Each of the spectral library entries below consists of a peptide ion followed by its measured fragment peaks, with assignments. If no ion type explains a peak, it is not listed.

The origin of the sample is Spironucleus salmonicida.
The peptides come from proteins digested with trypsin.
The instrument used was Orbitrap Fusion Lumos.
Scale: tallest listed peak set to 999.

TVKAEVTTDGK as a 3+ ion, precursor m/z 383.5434
129.102 711 y1-18
130.086 60 y1-17
147.113 54 y1
173.128 508 a2
183.113 92 b2-18
186.123 53 y2-18
201.123 92 b2
204.134 777 y2
319.161 551 y3
329.181 236 internal-KAE
400.255 366 b4
402.197 85 y4-18
420.208 611 y4
428.249 294 internal-VKAE
503.245 116 y5-18
511.287 71 b5-18
521.255 999 y5
529.297 679 b5
620.324 128 y6
628.365 139 b6
820.401 411 y8
Probability: 0.99

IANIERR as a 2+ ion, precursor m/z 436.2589
157.133 362 a2
175.119 718 y1
185.128 390 b2
186.087 65 internal-AN
299.171 175 b3
313.209 118 y2-18
314.192 105 y2-17
331.220 524 y2
335.684 133 y5-17^2+
344.198 331 y5^2+
379.717 999 y6^2+
427.746 140 p-17^2+
443.235 157 y3-17
460.262 137 y3
556.319 151 y4-17
573.344 105 y4
670.360 639 y5-17
687.389 129 y5
697.397 139 b6
741.399 876 y6-17
758.425 326 y6
Probability: 0.99

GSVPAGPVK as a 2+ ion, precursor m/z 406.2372
127.050 19 b2-18
129.102 41 y1-18
130.086 24 y1-17
141.102 18 internal-PA-28
145.060 14 b2
147.112 36 y1
155.081 17 internal-GP
169.097 23 internal-PA
216.133 11 a3
226.118 148 b3-18
254.149 16 internal-GPV
284.675 256 y6^2+
323.170 17 b4-18
325.186 15 internal-VPAG
334.210 16 y7^2+
343.233 58 y3
400.254 172 y4
422.238 101 internal-PAGPV
471.291 150 y5
568.344 999 y6
667.411 46 y7
Probability: 0.99